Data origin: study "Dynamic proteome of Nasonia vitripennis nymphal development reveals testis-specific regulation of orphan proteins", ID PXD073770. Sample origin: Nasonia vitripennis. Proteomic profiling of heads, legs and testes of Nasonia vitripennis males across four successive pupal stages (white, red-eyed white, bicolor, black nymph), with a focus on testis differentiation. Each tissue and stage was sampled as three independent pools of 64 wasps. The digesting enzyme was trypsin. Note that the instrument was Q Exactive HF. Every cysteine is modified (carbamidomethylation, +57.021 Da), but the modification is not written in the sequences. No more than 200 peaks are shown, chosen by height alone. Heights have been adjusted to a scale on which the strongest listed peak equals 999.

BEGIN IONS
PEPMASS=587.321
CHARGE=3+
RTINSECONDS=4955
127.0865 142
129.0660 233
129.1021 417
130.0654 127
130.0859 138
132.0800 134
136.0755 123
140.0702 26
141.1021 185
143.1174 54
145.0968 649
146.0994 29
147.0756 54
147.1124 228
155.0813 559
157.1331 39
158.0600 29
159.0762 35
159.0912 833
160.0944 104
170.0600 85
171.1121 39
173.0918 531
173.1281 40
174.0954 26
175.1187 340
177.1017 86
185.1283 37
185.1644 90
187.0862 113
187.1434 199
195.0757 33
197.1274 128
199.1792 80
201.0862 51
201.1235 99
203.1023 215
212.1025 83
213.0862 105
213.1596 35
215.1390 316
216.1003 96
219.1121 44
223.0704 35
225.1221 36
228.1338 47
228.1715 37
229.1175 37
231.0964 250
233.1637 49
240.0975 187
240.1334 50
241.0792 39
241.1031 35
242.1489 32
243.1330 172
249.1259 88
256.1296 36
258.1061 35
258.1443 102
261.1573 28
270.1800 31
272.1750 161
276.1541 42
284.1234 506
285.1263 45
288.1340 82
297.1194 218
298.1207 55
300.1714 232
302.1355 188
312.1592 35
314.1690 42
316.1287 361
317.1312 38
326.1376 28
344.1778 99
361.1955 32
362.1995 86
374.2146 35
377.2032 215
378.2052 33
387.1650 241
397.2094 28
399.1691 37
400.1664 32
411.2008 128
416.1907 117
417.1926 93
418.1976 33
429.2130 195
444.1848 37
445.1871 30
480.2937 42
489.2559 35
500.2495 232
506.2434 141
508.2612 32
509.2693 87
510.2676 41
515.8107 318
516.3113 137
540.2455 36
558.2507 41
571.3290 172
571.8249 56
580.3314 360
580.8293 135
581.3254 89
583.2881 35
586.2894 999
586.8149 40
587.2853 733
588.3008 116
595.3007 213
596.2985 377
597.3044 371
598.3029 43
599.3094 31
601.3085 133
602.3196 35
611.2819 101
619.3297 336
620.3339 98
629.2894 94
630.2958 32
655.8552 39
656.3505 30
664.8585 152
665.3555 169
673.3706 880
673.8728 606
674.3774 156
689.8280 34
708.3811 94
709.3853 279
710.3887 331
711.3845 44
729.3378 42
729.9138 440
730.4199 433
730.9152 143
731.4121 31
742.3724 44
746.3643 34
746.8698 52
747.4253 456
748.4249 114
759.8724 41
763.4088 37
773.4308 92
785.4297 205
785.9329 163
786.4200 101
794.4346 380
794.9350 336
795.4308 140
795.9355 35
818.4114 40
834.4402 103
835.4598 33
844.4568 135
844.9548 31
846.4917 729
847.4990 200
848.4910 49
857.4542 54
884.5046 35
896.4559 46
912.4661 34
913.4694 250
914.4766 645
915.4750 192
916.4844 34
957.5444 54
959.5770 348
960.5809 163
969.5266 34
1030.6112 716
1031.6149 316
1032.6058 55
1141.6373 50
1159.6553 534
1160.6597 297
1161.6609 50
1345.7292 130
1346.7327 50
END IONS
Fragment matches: 129.1021: y1-H2O | 130.0859: y1-NH3 | 145.0968: a2 | 146.0994: a2 13C | 147.1124: y1 | 155.0813: b2-H2O | 157.1331: internal AI-CO | 159.0912: immonium W | 160.0944: immonium W 13C | 173.0918: b2 | 174.0954: b2 13C | 185.1283: internal AI | 185.1644: internal IV-CO | 201.0862: internal EA | 203.1023: internal TE-CO | 213.0862: internal TE-H2O | 213.1596: internal IV | 215.1390: internal EL-CO | 225.1221: internal EL-H2O | 228.1715: internal VK | 231.0964: internal TE | 243.1330: internal EL | 258.1443: y2-H2O | 272.1750: internal LW-CO | 276.1541: y2 | 284.1234: b3-H2O | 285.1263: b3-H2O 13C | 288.1340: internal WE-CO | 298.1207: internal WE-H2O | 300.1714: internal LW | 302.1355: b3 | 314.1690: internal EAI | 316.1287: internal WE | 317.1312: internal WE 13C | 374.2146: y6^2 | 377.2032: y3 | 378.2052: y3 13C | 387.1650: internal WEA | 397.2094: b4-H2O | 411.2008: internal ELW-H2O | 429.2130: internal ELW | 480.2937: y8^2 | 500.2495: internal LWEA | 506.2434: y4 | 515.8107: y9^2 | 516.3113: y9^2 13C | 571.3290: y10-H2O^2 | 580.3314: y10^2 | 580.8293: y10^2 13C | 581.3254: y10^2 13C2 | 583.2881: b5-H2O | 619.3297: y5 | 620.3339: y5 13C | 664.8585: y11-NH3^2 | 665.3555: y11-NH3^2 13C | 673.3706: y11^2 | 673.8728: y11^2 13C | 674.3774: y11^2 13C2 | 729.9138: y12^2 | 730.4199: y12^2 13C | 730.9152: y12^2 13C2 | 731.4121: y12^2 13C3 | 747.4253: y6 | 748.4249: y6 13C | 785.4297: y13-H2O^2 | 785.9329: y13-H2O^2 13C | 794.4346: y13^2 | 794.9350: y13^2 13C | 795.4308: y13^2 13C2 | 795.9355: y13^2 13C3 | 846.4917: y7 | 847.4990: y7 13C | 896.4559: b8-H2O | 959.5770: y8 | 960.5809: y8 13C | 1030.6112: y9 | 1031.6149: y9 13C | 1159.6553: y10 | 1160.6597: y10 13C | 1161.6609: y10 13C2 | 1345.7292: y11 | 1346.7327: y11 13C
Plausible peptides: {"ATELWEAIVKLETEK": "99%"}
Modifications: none
Calculated monoisotopic mass: 1758.9404 Da
Bond coverage: 13 of 14
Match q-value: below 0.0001
Neutral mass: 1758.941 Da
Order taken from the database: A1-T2